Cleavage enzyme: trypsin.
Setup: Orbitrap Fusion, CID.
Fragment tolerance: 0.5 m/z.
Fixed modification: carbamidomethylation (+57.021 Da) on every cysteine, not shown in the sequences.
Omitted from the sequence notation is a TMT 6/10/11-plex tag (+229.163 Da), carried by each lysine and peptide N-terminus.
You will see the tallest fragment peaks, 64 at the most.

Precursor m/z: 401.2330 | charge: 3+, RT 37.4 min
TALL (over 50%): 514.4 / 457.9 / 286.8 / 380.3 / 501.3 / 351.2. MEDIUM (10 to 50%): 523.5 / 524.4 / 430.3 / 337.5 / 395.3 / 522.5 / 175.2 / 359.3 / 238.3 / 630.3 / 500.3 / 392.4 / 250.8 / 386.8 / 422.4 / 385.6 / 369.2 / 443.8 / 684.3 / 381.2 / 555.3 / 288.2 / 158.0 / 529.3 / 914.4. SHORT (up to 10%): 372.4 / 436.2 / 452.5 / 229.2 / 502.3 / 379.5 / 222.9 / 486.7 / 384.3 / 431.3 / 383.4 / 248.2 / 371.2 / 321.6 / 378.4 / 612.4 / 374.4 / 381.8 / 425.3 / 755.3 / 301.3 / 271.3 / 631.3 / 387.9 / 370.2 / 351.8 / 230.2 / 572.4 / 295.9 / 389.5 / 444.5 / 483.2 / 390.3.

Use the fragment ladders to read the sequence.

Precursor neutral mass is 1200.677 Da (m/z 401.2330, charge state 3+).

We read the y series from the C-terminus, starting from water plus a proton (19.018):
y1 175.2: +156.2 = R
y2 288.2: +113.0 = L/I
y3 359.3: +71.1 = A
y4 430.3: +71.0 = A
y5 501.3: +71.0 = A
y6 630.3: +129.0 = E
Taking the last y ion from MH+ leaves 571.4 = possibly R + W, after taking off the terminal +229.16

b ladder, read from the N-terminal end, beginning with a proton (1.007):
b1 301.3: +300.3 = A with the terminal +229.16
b3 572.4: +271.1 = possibly D + R
b ion 914.4: +342.0 = possibly R + W
From the final b ion to the full peptide (MH+, water subtracted): 269.3 = possibly L/I + R

So far the sequence reads A<271.1>EAAALR, with masses in place of the unread parts. L is written for L/I.

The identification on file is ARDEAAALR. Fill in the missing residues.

- RD: calculated 271.128, observed 271.1
The peptide's calculated mass is 1200.678 Da.

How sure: 0.99
Assignments:
y1: 175.2
y2: 288.2
y3: 359.3
y4: 430.3
y5: 501.3
y6: 630.3
b1: 301.3
b2++: 229.2
b3: 572.4
b3++: 286.8
b4++: 351.2
b5++: 386.8
b6++: 422.4
b7: 914.4
b7++: 457.9
b8++: 514.4
y1-NH3: 158.0
y2-NH3: 271.3
y6-H2O: 612.4
b3-NH3: 555.3
prec-H2O+++: 395.3
y4 13C: 431.3
y5 13C: 502.3
y6 13C: 631.3